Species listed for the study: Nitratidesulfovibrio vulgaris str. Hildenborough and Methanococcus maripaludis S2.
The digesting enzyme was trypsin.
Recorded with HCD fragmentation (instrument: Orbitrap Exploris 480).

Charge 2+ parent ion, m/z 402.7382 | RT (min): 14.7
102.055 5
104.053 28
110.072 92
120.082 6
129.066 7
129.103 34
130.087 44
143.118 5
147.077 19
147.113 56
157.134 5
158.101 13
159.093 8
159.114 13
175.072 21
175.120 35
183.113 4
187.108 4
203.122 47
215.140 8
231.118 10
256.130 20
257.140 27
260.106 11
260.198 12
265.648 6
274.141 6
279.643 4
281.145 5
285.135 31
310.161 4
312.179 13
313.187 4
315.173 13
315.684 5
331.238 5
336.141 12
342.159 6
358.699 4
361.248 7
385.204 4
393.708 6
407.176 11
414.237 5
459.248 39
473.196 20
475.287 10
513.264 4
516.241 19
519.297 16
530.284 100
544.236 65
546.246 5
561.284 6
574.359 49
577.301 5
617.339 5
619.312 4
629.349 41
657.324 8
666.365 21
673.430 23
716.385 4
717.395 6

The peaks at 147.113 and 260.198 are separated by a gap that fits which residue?
Delta = 113.085; match: leucine or isoleucine (L/I) (residue mass 113.084).

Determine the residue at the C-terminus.
Lysine, i.e. K.

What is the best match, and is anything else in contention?
- MVVNTLK, probability 99%

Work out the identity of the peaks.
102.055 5 ?
104.053 28 imm M
110.072 92 ?
120.082 6 ?
129.066 7 ?
129.103 34 y1-18
130.087 44 y1-17
143.118 5 ?
147.077 19 ?
147.113 56 y1
157.134 5 ?
158.101 13 ?
159.093 8 ?
159.114 13 ?
175.072 21 ?
175.120 35 ?
183.113 4 ?
187.108 4 ?
203.122 47 a2
215.140 8 ?
231.118 10 b2
256.130 20 ?
257.140 27 ?
260.106 11 ?
260.198 12 y2
265.648 6 ?
274.141 6 ?
279.643 4 ?
281.145 5 ?
285.135 31 ?
310.161 4 ?
312.179 13 b3-18
313.187 4 internal VVN
315.173 13 ?
315.684 5 ?
331.238 5 ?
336.141 12 ?
342.159 6 ?
358.699 4 ?
361.248 7 y3
385.204 4 ?
393.708 6 ?
407.176 11 ?
414.237 5 internal VVNT
459.248 39 ?
473.196 20 ?
475.287 10 y4
513.264 4 ?
516.241 19 ?
519.297 16 ?
530.284 100 ?
544.236 65 ?
546.246 5 ?
561.284 6 ?
574.359 49 y5
577.301 5 ?
617.339 5 ?
619.312 4 ?
629.349 41 ?
657.324 8 ?
666.365 21 ?
673.430 23 y6
716.385 4 ?
717.395 6 ?
Looks chimeric with: HFGMAIK, 2+, precursor 402.22. Ions: b2 285.135, y3 331.238, b3 342.159, b4 473.196, y5 519.297, b5 544.236, b6 657.324, y6 666.365